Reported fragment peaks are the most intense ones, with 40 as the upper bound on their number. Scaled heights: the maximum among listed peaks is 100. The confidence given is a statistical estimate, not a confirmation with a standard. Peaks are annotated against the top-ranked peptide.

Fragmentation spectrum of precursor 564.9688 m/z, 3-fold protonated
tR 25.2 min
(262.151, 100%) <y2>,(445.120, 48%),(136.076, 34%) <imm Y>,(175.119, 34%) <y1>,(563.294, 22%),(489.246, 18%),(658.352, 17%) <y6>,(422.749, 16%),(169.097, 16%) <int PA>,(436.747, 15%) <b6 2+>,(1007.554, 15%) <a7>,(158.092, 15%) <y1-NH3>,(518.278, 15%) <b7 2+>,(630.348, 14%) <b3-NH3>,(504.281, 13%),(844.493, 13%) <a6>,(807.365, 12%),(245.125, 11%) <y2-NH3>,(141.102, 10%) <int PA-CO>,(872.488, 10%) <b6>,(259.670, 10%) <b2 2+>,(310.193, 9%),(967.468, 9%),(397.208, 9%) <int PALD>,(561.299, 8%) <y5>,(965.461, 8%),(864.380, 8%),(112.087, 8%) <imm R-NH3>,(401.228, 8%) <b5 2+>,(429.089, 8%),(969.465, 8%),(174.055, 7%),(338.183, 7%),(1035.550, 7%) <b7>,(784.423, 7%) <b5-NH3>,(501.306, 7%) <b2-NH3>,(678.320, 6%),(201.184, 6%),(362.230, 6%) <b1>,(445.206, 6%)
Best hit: [iTRAQ8plex]-GREPGAYPALDSR
Probability correct: 99%
Monoisotopic mass: 1691.8898 Da; Precursor mass error: -3.1 ppm; Share of listed intensity explained: 65%; Observed mass: 1691.885 Da; Residues whose order the peaks leave open: E3-G5, A9-D11

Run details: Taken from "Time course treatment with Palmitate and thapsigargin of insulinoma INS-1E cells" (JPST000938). Sample: Rattus rattus. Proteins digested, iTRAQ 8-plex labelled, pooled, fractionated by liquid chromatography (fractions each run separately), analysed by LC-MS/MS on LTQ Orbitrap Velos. Experimental condition: material: INS-1E insulinoma cells; strain: INS-1E. Proteolytic enzyme: trypsin. Run on LTQ Orbitrap Velos, fragmented with HCD.